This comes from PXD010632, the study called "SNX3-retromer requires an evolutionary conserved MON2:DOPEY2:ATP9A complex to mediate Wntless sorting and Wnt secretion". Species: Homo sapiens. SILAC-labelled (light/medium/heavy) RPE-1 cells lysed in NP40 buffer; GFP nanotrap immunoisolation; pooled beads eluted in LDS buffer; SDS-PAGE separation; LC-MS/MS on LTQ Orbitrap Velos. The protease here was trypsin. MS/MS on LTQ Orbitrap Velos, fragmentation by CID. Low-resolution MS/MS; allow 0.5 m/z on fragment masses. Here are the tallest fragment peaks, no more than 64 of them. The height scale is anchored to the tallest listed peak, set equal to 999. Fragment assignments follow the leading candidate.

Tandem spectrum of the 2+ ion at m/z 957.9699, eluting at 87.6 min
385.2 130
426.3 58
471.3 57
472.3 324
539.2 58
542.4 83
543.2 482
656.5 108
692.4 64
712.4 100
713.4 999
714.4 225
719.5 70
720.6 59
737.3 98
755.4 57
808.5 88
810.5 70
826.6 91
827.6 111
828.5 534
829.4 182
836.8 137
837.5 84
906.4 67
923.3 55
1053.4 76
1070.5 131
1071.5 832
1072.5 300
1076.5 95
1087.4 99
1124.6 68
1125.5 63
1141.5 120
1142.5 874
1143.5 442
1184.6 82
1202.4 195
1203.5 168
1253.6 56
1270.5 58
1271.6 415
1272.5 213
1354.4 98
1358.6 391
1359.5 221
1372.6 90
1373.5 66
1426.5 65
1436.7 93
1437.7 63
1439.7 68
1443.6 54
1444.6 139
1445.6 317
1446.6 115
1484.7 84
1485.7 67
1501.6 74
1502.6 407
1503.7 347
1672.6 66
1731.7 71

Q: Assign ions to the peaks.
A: 713.4: y7; 1142.5: y11; 1071.5: y10; 828.5: y8; 543.2: y5; 1143.5: y11 isotope; 1271.6: y12; 1502.6: y15; 1358.6: y13; 1503.7: y15 isotope; 472.3: y4; 1445.6: y14; 1072.5: y10 isotope; 714.4: y7 isotope; 1359.5: y13 isotope; 1272.5: y12 isotope; 1202.4: b12; 829.4: y8 isotope; 1203.5: b12 isotope; 836.8: y17²⁺; 1070.5: b11-NH3; 385.2: y3; 1446.6: y14 isotope; 656.5: y6; 1087.4: b11; 1372.6: b14; 808.5: y16²⁺; 1484.7: y15-H2O; 1184.6: b12-H2O; 1053.4: y10-H2O; 1124.6: y11-H2O; 1373.5: b14 isotope; 1426.5: b15-NH3; 539.2: b6-H2O; 755.4: b8-H2O; 1253.6: y12-H2O; 1443.6: b15

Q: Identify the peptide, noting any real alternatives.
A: LEGLGSSEADQDGLASTVR[+10.0083]
Est. probability: 99%

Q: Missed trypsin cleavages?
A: No site was missed.